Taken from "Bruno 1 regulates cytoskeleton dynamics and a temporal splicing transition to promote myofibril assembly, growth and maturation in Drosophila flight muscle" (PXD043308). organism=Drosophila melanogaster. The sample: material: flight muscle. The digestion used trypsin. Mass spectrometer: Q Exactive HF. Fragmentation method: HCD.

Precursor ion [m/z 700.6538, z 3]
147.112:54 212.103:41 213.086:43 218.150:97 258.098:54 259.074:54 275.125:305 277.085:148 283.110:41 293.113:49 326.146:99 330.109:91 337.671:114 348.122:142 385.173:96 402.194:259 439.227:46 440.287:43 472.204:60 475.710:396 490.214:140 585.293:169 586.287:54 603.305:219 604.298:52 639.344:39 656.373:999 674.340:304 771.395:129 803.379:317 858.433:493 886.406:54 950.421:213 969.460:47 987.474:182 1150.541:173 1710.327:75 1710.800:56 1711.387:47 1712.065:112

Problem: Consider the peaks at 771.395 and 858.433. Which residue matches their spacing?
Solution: The gap amounts to 87.038; the matching residue is serine (S) at residue mass 87.032.

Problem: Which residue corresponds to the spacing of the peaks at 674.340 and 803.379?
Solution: Measured gap 129.039 versus residue mass 129.043: a match to glutamate (E).

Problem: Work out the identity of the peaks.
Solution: 147.11 (y_1), 218.15 (y_2), 656.37 (y_6), 771.40 (y_7), 858.43 (y_8), 987.47 (y_9), 1150.54 (y_10), 275.13 (b_2), 490.21 (b_4), 603.31 (b_5), 674.34 (b_6), 337.67 (b_6 2+), 803.38 (b_7), 402.19 (b_7 2+), 950.42 (b_8), 475.71 (b_8 2+), 639.34 (y_6-NH3), 969.46 (y_9-H2O), 385.17 (b_3-H2O), 472.20 (b_4-H2O), 585.29 (b_5-H2O), 212.10 (internal-PN), 213.09 (internal-DP), 259.07 (internal-EM(ox)-H2O), 277.09 (internal-EM(ox)), 293.11 (internal-YE), 326.15 (internal-PNN), 330.11 (internal-AEM(ox)-H2O), 348.12 (internal-AEM(ox)), 439.23 (internal-PNNL)

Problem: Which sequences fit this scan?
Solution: HHQSIAEM(ox)YESDPNNLAK (0.99)